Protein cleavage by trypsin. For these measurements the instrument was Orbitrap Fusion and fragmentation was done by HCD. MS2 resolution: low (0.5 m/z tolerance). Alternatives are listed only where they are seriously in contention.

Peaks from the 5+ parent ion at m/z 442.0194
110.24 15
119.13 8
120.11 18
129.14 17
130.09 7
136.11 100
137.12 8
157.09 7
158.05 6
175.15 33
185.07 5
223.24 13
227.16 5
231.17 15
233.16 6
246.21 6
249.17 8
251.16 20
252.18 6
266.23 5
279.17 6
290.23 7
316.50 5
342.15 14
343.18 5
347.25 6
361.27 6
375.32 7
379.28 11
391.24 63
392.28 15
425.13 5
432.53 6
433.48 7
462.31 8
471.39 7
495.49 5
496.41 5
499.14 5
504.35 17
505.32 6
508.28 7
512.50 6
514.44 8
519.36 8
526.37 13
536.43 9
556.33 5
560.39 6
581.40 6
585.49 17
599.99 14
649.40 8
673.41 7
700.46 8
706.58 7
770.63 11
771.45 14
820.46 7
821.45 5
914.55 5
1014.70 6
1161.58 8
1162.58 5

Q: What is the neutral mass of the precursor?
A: Multiplying (m/z − 1.00728) by 5 gives a neutral mass of 2205.061 Da.

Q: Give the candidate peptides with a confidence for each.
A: KHLPEATHHFPEDYITDR
P(correct): 99%

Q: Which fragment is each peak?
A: 110.24: H immonium, 120.11: F immonium, 136.11: Y immonium, 157.09: y1-H2O+, 175.15: y1+, 249.17: b2-NH3+, 266.23: b2+, 290.23: y2+, 361.27: b3-H2O+, 379.28: b3+, 391.24: y3+, 392.28: y3+ M+1, 504.35: y4+, 505.32: y4+ M+1, 526.37: b9++, 599.99: b10++, 649.40: y5-H2O+, 770.63: b13++

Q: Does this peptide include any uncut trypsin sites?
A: The count is 1, after K1.